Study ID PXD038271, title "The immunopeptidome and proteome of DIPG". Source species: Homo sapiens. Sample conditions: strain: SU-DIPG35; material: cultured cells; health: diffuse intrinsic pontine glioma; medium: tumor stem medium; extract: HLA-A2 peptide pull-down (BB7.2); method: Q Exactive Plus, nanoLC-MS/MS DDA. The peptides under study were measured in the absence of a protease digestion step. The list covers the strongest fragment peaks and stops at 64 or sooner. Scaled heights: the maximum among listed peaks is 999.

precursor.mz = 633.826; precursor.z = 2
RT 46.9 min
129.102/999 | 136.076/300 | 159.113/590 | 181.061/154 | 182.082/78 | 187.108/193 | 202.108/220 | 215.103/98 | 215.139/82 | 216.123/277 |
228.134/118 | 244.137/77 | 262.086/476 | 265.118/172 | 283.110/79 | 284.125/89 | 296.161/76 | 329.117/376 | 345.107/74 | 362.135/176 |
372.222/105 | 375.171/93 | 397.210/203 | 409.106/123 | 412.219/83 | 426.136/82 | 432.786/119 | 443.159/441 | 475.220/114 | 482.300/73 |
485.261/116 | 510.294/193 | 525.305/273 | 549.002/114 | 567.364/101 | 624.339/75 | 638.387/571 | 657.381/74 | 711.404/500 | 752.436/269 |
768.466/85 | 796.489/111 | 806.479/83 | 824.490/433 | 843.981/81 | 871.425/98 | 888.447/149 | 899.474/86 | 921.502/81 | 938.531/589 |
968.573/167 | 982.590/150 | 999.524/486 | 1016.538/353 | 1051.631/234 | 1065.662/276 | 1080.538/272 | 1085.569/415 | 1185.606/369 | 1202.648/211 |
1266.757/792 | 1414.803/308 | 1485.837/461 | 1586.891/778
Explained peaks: 136.076 imm(Y), 159.113 a2, 182.082 y1, 187.108 b2, 265.118 y2-CH4SO, 284.125 internal GPE, 329.117 y2, 372.222 b4, 375.171 internal INM[Oxidation], 397.210 internal GPEL, 412.219 internal KGPE, 426.136 y3-NH3, 443.159 y3, 711.404 b7, 796.489 a8, 806.479 b8-H2O, 824.490 b8, 888.447 y8-CH4SO, 921.502 b9-NH3, 938.531 b9, 1016.538 y9-CH4SO, 1080.538 y9, 1085.569 b10
Possible sequences:
1) SVKGPELINM[Oxidation]Y, probability 50%
2) SVKGPELLNM[Oxidation]Y, probability 50%
The sequence fits with Ile and with Leu.